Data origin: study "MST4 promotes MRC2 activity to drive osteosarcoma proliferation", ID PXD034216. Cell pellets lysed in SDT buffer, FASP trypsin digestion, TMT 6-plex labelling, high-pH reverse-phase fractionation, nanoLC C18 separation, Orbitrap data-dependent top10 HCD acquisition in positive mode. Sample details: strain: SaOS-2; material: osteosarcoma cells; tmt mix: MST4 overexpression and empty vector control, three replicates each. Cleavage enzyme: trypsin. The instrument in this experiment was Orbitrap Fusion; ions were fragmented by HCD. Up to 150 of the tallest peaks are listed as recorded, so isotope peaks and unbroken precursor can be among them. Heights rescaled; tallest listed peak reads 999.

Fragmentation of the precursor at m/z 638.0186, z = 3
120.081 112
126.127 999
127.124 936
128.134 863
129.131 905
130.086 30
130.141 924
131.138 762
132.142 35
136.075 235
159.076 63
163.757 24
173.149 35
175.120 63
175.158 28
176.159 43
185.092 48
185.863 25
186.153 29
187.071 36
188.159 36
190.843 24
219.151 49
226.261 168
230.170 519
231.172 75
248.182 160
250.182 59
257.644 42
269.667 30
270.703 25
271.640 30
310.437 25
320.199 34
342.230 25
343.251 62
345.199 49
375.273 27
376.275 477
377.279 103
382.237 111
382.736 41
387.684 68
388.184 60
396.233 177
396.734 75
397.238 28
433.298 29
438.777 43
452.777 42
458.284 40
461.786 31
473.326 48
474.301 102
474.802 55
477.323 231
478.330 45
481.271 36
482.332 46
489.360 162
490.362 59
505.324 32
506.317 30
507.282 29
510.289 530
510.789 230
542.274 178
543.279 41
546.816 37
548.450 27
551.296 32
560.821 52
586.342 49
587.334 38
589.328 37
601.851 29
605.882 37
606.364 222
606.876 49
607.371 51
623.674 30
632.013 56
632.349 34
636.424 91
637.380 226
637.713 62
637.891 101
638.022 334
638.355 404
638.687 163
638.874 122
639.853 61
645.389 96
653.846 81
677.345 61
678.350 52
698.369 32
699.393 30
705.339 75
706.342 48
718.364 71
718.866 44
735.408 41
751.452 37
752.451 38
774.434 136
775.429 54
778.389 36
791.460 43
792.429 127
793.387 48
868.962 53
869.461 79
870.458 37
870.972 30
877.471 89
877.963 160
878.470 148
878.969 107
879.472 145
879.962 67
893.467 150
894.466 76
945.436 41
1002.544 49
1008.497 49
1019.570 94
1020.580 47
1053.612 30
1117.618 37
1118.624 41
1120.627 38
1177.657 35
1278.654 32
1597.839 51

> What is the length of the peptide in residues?
Peptide length = 12 residues.

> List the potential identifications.
(+229.16)-LRYEIDTGEETK(+229.16)
Posterior probability: 99%
Next best: none found

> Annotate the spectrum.
376.275 -> y1 | 477.323 -> y2 | 606.364 -> y3 | 735.408 -> y4 | 792.429 -> y5 | 893.467 -> y6 | 1008.497 -> y7 | 343.251 -> b1 | 250.182 -> b2 2+ | 791.460 -> b4 | 396.233 -> b4 2+ | 452.777 -> b5 2+ | 1019.570 -> b6 | 510.289 -> b6 2+ | 1120.627 -> b7 | 560.821 -> b7 2+ | 1177.657 -> b8 | 589.328 -> b8 2+ | 653.846 -> b9 2+ | 718.364 -> b10 2+ | 482.332 -> b2-NH3 | 645.389 -> b3-NH3 | 774.434 -> b4-NH3 | 1002.544 -> b6-NH3 | 632.013 -> precursor-H2O 3+ | 638.022 -> precursor 3+ | 159.076 -> internal-TG | 187.071 -> internal-GE | 136.075 -> Y immonium | 230.170 -> intact tag | 126.127 -> tag reporter | 127.124 -> tag reporter | 128.134 -> tag reporter | 129.131 -> tag reporter | 130.141 -> tag reporter | 131.138 -> tag reporter | 132.142 -> tag reporter isotope | 231.172 -> intact tag isotope | 377.279 -> y1 isotope | 396.734 -> b4 2+ isotope | 397.238 -> b4 2+ 2nd isotope | 478.330 -> y2 isotope | 510.789 -> b6 2+ isotope | 607.371 -> y3 isotope | 632.349 -> precursor-H2O 3+ isotope | 638.355 -> precursor 3+ isotope | 638.687 -> precursor 3+ 2nd isotope | 718.866 -> b10 2+ isotope | 894.466 -> y6 isotope | 1020.580 -> b6 isotope

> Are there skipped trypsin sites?
missed=1; after R2.

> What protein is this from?
Heat shock 70 kDa protein 14 (HSPA14, Q0VDF9), residues 98 to 109.